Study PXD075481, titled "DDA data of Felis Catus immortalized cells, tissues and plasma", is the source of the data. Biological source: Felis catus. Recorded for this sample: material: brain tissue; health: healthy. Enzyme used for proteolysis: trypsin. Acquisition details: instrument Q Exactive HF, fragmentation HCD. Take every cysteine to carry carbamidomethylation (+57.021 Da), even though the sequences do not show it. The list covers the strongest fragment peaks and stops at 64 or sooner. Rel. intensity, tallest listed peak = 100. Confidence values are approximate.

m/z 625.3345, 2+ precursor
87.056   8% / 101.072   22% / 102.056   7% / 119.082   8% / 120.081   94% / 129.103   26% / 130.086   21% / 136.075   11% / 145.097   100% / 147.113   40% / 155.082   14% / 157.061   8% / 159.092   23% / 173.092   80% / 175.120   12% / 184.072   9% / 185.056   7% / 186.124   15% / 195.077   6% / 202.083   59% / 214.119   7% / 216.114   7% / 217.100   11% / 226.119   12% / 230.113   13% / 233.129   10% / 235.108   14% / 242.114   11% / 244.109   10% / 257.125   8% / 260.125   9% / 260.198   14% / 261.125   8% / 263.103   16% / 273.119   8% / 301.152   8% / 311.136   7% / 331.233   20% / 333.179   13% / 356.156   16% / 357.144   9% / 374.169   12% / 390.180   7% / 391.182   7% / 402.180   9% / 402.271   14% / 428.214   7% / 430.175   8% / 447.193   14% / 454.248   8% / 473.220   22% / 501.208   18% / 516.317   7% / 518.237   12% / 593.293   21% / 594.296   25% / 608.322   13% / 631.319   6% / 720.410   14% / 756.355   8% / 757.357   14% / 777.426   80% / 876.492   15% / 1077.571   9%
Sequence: TASNVGGFNAAIK
Probability: 0.99
Other candidates: -
Precursor mass error: +6.6 ppm | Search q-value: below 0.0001 | From protein: RAB3 GTPase activating non-catalytic protein subunit 2 (RAB3GAP2, A0ABI7W399) | Precursor neutral mass: 1248.654 Da | Residues the ladder does not order: T1-A2, G7-F8
Labelled peaks:
145.097	a2
120.081	F immonium
173.092	b2
777.426	y8
202.083	SN internal
147.113	y1
129.103	y1-H2O
130.086	y1-NH3
331.233	y3
356.156	b4-H2O
186.124	NV-CO internal
876.492	y9
720.410	y7
402.271	y4
155.082	b2-H2O
260.198	y2
374.169	b4
242.114	b3-H2O
1077.571	y11
260.125	b3
357.144	b4-NH3
184.072	SN-H2O internal
87.056	N immonium
257.125	NAA internal
301.152	SNV internal
273.119	ASN internal
516.317	y5
214.119	NV internal
390.180	GFNA internal